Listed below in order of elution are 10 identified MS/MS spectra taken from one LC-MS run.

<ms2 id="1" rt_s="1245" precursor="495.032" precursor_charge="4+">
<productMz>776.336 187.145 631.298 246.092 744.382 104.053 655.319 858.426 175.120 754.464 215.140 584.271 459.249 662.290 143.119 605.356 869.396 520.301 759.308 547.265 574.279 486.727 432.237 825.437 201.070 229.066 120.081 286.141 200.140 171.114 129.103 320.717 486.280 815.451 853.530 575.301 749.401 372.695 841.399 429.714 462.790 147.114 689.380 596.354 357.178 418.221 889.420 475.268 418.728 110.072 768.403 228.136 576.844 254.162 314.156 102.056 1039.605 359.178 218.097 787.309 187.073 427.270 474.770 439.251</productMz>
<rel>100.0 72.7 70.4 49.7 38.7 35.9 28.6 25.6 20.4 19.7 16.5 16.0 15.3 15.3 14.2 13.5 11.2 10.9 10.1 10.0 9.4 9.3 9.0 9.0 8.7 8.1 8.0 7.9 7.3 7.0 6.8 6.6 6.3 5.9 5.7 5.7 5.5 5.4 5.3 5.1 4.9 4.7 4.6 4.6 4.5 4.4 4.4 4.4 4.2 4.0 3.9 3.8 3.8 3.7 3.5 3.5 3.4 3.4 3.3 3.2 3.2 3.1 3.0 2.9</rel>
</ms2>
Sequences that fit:
  RPNTDALGLDAVGIAHTKK, probability 0.99
Assignments: imm(H) at 110.072; y1-18 at 129.103; y1 at 147.114; b2 at 254.162; y8^2+ at 427.270; y9^2+ at 462.790; y10^2+ at 520.301; y11^2+ at 576.844; y12-18^2+ at 596.354; y12^2+ at 605.356; b6 at 655.319; y7 at 754.464; b7 at 768.403; b8 at 825.437; y8 at 853.530; y10 at 1039.605
Probable second peptide in the scan: MNIGDFHR, charge 2, m/z 495.24; its peaks: y1 at 175.120; b2 at 246.092; b3 at 359.178; y3 at 459.249; y4 at 574.279; y5 at 631.298; y6 at 744.382; y7 at 858.426

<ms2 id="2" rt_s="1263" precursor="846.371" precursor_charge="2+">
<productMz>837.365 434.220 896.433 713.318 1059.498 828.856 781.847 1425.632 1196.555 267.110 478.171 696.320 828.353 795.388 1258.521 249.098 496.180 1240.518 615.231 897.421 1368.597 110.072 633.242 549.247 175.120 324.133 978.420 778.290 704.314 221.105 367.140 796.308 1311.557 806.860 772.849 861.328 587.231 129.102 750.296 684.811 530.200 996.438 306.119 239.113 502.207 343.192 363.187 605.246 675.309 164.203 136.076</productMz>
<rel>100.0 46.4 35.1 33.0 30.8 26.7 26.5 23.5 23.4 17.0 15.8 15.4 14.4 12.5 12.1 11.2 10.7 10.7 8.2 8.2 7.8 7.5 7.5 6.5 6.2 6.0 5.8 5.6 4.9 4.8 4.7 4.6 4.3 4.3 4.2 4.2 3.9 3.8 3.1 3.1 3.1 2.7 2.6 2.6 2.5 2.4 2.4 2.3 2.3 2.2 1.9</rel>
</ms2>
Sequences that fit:
  EHGGDHYTVFDAGMR, probability 0.99
Assignments: imm(H) at 110.072; imm(Y) at 136.076; y1 at 175.120; a2 at 239.113; b2-18 at 249.098; b2 at 267.110; b3-18 at 306.119; b3 at 324.133; y3 at 363.187; internal HGGD at 367.140; y4 at 434.220; b5-18 at 478.171; b5 at 496.180; y5 at 549.247; a6 at 605.246; b6-18 at 615.231; b6 at 633.242; y12^2+ at 684.811; y6 at 696.320; y13-18^2+ at 704.314; y13^2+ at 713.318; y14-18^2+ at 772.849; b7-18 at 778.290; y14^2+ at 781.847; y7 at 795.388; b7 at 796.308; parent-18^2+ at 837.365; y8 at 896.433; b9-18 at 978.420; y9 at 1059.498; y10 at 1196.555; b11-18 at 1240.518; b11 at 1258.521; b12-18 at 1311.557; y12 at 1368.597; y13 at 1425.632

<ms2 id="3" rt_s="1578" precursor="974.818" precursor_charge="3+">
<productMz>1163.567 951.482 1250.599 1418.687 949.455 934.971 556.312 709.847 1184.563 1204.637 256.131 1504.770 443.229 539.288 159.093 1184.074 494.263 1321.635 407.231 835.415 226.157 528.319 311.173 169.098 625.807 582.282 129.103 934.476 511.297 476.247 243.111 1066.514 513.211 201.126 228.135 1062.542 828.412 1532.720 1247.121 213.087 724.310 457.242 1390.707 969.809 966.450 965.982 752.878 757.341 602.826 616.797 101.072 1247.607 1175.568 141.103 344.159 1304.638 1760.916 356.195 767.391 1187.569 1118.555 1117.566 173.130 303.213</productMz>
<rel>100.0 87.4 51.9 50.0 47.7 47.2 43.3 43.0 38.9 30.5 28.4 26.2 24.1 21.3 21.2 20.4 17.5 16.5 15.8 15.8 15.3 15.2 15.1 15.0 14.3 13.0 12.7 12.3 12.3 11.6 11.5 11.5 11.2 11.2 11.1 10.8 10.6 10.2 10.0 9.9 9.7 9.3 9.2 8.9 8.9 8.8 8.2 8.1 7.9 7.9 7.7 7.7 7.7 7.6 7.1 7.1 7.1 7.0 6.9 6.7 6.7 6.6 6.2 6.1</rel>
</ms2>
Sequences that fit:
  VTQNIPKPNPDWNPASPDPSSSVSPYK, probability 0.99
Assignments: imm(Q) at 101.072; y1-18 at 129.103; internal PA-28 at 141.103; imm(W) at 159.093; internal PA at 169.098; a2 at 173.130; b2 at 201.126; internal PD at 213.087; internal PK at 226.157; internal NI at 228.135; internal QN at 243.111; internal PAS at 256.131; b3-18 at 311.173; internal TQN at 344.159; internal QNI at 356.195; y3 at 407.231; b4 at 443.229; internal TQNI at 457.242; y9^2+ at 476.247; y4 at 494.263; internal NPDW at 513.211; a5 at 528.319; b5-17 at 539.288; b5 at 556.312; y11^2+ at 582.282; b11^2+ at 602.826; y12-18^2+ at 616.797; y12^2+ at 625.807; y14^2+ at 709.847; internal PNPDWN at 724.310; b13^2+ at 752.878; y7 at 767.391; b15-17^2+ at 828.412; y9 at 951.482; y10 at 1066.514; y11 at 1163.567; y22-17^2+ at 1175.568; y22^2+ at 1184.074; b11 at 1204.637; y12 at 1250.599; y13 at 1321.635; b12 at 1390.707; y14 at 1418.687; b13 at 1504.770; y15 at 1532.720

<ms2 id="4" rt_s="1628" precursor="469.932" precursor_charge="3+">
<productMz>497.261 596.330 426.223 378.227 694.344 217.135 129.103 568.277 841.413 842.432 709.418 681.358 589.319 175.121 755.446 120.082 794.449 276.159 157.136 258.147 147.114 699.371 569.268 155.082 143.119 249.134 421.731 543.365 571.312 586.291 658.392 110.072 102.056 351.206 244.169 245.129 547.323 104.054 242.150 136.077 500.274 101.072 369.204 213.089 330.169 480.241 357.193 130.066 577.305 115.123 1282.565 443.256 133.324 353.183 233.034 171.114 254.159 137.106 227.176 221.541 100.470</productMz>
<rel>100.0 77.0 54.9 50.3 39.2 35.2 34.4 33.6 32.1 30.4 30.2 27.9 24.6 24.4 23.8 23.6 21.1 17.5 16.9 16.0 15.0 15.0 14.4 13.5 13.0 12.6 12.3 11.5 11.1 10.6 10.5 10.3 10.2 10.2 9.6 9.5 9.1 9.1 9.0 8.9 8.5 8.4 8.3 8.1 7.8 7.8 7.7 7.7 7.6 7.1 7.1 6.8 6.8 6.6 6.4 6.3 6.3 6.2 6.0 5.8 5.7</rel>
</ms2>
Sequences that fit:
  QAGLTDILVAGGHR, probability 0.99
Assignments: a1 at 101.072; imm(H) at 110.072; internal GL-28 at 143.119; internal GL at 171.114; y1 at 175.121; internal IL at 227.176; internal AGL at 242.150; y5^2+ at 249.134; internal LTD at 330.169; b4-17 at 353.183; y3 at 369.204; y4 at 426.223; internal LTDI at 443.256; y5-17 at 480.241; y5 at 497.261; b6-18 at 568.277; b6-17 at 569.268; b6 at 586.291; y6 at 596.330; b7-18 at 681.358; b7 at 699.371; y7 at 709.418; b8-18 at 794.449

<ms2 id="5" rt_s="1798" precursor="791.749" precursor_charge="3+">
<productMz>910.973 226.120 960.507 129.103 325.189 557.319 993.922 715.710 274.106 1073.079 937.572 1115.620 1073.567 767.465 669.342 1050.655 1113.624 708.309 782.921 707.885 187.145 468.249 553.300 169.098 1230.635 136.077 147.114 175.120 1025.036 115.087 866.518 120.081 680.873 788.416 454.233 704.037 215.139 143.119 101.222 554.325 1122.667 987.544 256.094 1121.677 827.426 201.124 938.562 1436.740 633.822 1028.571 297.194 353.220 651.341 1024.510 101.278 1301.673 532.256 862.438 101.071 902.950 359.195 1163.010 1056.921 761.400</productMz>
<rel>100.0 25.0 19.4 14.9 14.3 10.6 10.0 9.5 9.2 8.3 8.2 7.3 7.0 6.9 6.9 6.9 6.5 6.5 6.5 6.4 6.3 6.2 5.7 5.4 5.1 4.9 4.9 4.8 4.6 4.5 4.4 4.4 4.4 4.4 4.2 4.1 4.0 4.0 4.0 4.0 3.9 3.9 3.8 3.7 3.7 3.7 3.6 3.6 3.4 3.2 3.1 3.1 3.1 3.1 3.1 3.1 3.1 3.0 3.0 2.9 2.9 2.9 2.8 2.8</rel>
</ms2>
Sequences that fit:
  IDPQVPAMVHGDPDRIMQVVR, probability 0.90
Assignments: imm(Q) at 101.071; y1 at 175.120; a2 at 201.124; internal PQV at 325.189; b4 at 454.233; b5 at 553.300; y9^2+ at 557.319; y19^3+ at 715.710; y13^2+ at 761.400; y15^2+ at 862.438; y16^2+ at 910.973; y17^2+ at 960.507; y19^2+ at 1073.079; y9 at 1113.624

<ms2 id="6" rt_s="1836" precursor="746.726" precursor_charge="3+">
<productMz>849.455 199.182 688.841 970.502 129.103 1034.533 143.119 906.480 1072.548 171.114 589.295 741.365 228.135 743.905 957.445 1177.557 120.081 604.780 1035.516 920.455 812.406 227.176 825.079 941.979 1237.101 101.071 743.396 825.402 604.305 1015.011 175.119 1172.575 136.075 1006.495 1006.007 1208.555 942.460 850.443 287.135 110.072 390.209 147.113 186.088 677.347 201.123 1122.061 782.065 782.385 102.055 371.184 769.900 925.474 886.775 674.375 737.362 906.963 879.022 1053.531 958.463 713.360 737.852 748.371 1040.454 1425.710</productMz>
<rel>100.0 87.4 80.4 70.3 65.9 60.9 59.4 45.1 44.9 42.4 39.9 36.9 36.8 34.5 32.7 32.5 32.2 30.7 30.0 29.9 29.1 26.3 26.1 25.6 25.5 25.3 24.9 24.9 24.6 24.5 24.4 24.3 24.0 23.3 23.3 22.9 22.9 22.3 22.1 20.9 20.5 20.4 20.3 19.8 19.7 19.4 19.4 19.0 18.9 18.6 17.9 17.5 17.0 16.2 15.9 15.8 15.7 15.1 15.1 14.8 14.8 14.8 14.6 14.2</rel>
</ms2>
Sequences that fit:
  GLGAGANPDVGRDAALESIDAIR, probability 0.90
Assignments: imm(E) at 102.055; a2 at 143.119; b2 at 171.114; y1 at 175.119; internal GAG at 186.088; b3 at 228.135; y6 at 674.375; y14^2+ at 743.396; y16^2+ at 849.455; y17^2+ at 906.480; y18^2+ at 941.979; y19^2+ at 970.502; y20^2+ at 1006.007; y21^2+ at 1034.533
Probable second peptide in the scan: LITGQETVDSGAFKLGDTVQLAHVDQSR, charge 4, m/z 747.15; its peaks: b2 at 227.176; y3 at 390.209; y5 at 604.305; y6 at 741.365; y7 at 812.406; b12 at 1172.575; y13 at 1425.710

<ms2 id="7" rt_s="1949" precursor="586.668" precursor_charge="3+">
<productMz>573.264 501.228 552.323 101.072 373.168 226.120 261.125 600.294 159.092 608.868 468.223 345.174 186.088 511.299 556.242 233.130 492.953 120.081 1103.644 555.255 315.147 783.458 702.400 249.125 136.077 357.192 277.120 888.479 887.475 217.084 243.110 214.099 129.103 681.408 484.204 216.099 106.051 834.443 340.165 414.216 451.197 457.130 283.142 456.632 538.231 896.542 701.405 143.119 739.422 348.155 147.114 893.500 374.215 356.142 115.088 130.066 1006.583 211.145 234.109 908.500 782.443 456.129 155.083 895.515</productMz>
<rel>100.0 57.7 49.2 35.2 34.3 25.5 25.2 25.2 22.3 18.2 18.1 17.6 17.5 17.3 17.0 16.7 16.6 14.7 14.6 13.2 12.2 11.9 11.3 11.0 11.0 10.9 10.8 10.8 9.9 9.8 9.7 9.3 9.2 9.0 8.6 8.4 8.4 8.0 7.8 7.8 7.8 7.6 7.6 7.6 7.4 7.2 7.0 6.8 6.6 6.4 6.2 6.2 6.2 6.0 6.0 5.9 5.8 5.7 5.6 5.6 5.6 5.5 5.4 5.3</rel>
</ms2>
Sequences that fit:
  [Gln->pyro-Glu]-QAVPYLPLEAVRPGHK, probability 0.90
Assignments: imm(Q) at 101.072; y1-18 at 129.103; imm(Y) at 136.077; y1 at 147.114; a2 at 155.083; y7-17^2+ at 374.215; y13^3+ at 492.953; y10^2+ at 552.323; y11^2+ at 608.868; y8 at 893.500; y9 at 1006.583; y10 at 1103.644
Probable second peptide in the scan: WWQVPQGGQS, charge 2, m/z 586.78; its peaks: y1 at 106.051; y2 at 234.109; y4 at 348.155; b2 at 373.168; b3 at 501.228; y6 at 573.264; b4 at 600.294

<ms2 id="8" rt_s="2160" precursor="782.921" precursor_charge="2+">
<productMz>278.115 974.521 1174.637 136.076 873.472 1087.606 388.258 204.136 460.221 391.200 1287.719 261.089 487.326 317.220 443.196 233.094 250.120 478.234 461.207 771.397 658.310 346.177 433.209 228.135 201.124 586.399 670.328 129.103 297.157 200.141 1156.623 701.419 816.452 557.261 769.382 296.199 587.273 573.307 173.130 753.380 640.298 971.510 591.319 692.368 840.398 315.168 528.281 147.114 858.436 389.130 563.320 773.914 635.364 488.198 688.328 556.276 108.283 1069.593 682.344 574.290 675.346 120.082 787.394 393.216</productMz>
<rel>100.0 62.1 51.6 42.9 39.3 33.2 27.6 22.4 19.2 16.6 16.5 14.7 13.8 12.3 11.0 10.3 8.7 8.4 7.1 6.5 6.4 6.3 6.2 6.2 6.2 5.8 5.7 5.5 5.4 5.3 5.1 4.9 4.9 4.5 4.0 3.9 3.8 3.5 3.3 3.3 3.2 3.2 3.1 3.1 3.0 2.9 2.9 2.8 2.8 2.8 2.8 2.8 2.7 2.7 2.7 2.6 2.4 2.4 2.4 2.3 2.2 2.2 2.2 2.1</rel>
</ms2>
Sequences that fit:
  YNLSLTGDDVVALGK, probability 0.99
Assignments: y1-18 at 129.103; imm(Y) at 136.076; y1 at 147.114; internal LS-28 at 173.130; internal NL-28 at 200.141; internal LS at 201.124; y2 at 204.136; internal NL at 228.135; a2 at 250.120; b2-17 at 261.089; b2 at 278.115; internal NLS-18 at 297.157; internal NLS at 315.168; y3 at 317.220; y4 at 388.258; internal TGDD at 389.130; b3 at 391.200; b4-18 at 460.221; b4-17 at 461.207; b4 at 478.234; y5 at 487.326; a5 at 563.320; b5-18 at 573.307; b5-17 at 574.290; y6 at 586.399; b5 at 591.319; y13-18^2+ at 635.364; b6-17 at 675.346; b6 at 692.368; y7 at 701.419; parent-18^2+ at 773.914; y8 at 816.452; y9 at 873.472; y10 at 974.521; y11-18 at 1069.593; y11 at 1087.606; y12-18 at 1156.623; y12 at 1174.637; y13 at 1287.719

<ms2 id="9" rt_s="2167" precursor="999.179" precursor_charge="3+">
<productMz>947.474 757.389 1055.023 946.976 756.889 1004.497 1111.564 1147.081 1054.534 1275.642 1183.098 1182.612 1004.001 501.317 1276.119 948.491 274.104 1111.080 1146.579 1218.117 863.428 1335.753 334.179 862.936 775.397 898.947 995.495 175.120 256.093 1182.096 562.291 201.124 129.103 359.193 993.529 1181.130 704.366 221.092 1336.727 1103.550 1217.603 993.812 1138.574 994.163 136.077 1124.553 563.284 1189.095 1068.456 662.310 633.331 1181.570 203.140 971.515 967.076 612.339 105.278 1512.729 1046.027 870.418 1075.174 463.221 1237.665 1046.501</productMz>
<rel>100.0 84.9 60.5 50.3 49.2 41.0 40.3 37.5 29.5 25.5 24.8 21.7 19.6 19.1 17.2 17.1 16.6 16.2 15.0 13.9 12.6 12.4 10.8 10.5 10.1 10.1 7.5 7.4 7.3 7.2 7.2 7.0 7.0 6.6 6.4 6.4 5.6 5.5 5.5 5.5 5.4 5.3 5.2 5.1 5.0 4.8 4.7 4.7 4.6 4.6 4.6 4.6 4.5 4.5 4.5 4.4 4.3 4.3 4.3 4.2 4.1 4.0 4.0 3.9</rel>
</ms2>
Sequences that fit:
  YGLLDAAALTNPAPDPASMAGRPEDAALAR, probability 0.90
Assignments: imm(Y) at 136.077; y1 at 175.120; b2 at 221.092; b3 at 334.179; y5 at 501.317; b5 at 562.291; b6 at 633.331; b7 at 704.366; y15^2+ at 756.889; b8-18 at 757.389; b8 at 775.397; y17^2+ at 862.936; y19^2+ at 946.976; y19^2+ iso1 at 947.474; b10-18 at 971.515; y20-17^2+ at 995.495; y20^2+ at 1004.001; y20^2+ iso1 at 1004.497; y21-17^2+ at 1046.027; y21^2+ at 1054.534; y22^2+ at 1111.080; y23^2+ at 1146.579; y23^2+ iso1 at 1147.081; b24-18^2+ at 1181.570; y24^2+ at 1182.096; b12-18 at 1182.612; y25^2+ at 1217.603

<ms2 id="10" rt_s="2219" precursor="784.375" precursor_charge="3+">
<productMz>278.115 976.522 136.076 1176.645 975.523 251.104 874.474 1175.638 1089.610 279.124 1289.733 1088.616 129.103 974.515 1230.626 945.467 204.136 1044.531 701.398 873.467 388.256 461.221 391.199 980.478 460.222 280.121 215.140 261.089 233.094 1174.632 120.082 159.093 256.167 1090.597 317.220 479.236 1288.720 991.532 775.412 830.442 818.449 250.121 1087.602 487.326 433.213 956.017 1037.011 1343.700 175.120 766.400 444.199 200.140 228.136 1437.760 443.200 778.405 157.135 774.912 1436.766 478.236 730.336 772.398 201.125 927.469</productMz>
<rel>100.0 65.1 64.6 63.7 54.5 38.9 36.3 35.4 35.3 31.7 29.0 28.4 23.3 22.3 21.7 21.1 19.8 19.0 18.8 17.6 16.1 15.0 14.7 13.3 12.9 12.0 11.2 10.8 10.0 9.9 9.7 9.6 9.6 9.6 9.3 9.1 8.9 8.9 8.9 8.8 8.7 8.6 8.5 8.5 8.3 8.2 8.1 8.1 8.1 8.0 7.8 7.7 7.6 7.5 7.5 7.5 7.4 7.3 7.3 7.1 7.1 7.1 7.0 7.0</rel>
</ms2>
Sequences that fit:
  DYLTDDVGEIWVDEPETAKR, probability 0.90
Assignments: imm(Y) at 136.076; imm(W) at 159.093; y1 at 175.120; a2 at 251.104; b2-18 at 261.089; y6 at 701.398; y7 at 830.442; y8 at 945.467; y17^2+ at 980.478; y18^2+ at 1037.011; y9 at 1044.531; y10 at 1230.626; y11 at 1343.700
Probable second peptide in the scan: YNLSLTGDDVVALGK, charge 2, m/z 782.92; its peaks: y2 at 204.136; b2 at 278.115; y3 at 317.220; y4 at 388.256; b3 at 391.199; y5 at 487.326; y9 at 873.467; y10 at 974.515; y11 at 1087.602; y12 at 1174.632

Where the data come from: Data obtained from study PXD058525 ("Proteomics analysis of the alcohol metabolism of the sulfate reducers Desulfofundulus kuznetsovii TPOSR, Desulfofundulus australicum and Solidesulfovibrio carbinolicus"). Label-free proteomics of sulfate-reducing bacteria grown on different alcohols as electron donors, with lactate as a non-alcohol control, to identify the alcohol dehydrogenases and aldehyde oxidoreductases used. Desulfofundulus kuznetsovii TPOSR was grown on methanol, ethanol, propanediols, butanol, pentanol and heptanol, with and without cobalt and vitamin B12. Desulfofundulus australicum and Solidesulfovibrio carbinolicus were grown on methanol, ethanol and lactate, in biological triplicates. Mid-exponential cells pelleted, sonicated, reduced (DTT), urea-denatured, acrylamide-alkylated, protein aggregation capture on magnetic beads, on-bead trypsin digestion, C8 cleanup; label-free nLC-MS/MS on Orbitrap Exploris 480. Experimental condition: material: cells; genotype: wild type; treatment: electron donor: methanol; dose: 20 mM; medium: sulfate basal medium with cobalt and vitamin B12; time: mid-exponential phase. enzyme=trypsin. Setup: Orbitrap Exploris 480, HCD.